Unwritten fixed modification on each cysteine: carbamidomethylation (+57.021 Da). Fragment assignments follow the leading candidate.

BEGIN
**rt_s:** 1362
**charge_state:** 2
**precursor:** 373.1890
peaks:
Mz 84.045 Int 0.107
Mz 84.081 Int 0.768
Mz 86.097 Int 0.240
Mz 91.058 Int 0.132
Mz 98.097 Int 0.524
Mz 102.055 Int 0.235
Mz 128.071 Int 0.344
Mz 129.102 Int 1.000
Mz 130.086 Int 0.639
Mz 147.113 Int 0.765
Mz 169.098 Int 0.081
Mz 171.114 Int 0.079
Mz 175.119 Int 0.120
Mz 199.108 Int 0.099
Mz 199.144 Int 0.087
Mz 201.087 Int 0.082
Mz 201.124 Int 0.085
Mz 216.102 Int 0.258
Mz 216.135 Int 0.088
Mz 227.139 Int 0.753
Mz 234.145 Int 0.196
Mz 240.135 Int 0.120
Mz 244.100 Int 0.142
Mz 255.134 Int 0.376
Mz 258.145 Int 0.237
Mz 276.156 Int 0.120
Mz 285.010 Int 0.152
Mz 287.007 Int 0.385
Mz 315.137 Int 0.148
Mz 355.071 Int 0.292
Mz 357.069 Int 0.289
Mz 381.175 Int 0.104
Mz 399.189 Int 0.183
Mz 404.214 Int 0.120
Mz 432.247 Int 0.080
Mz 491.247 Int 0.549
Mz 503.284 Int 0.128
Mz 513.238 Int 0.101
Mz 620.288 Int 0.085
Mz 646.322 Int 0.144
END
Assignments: 84.045 (E-H2O immonium) | 84.081 (K-NH3 immonium) | 98.097 (a1) | 102.055 (E immonium) | 129.102 (y1-H2O) | 130.086 (y1-NH3) | 147.113 (y1) | 201.087 (internal-AE) | 227.139 (a2) | 255.134 (b2) | 258.145 (y2-H2O) | 276.156 (y2) | 381.175 (b4-H2O) | 399.189 (b4) | 404.214 (y4) | 491.247 (y5) | 620.288 (y6)
Likeliest peptide: [+26.0157]-VESGAEK (prob. 0.90)
Calculated mass: 744.3654 Da
Error: -2.6 ppm
Explained intensity: 64%

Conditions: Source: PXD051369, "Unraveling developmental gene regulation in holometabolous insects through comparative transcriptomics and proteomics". Species: Bombyx mori. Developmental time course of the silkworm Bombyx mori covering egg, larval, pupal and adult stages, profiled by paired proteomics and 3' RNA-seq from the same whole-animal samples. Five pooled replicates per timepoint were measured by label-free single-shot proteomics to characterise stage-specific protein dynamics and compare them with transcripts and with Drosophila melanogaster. Conditions of this sample: material: whole animal; time: egg, freshly laid (white); stage: egg. The digest was prepared with trypsin. Instrument: Orbitrap Exploris 480, HCD.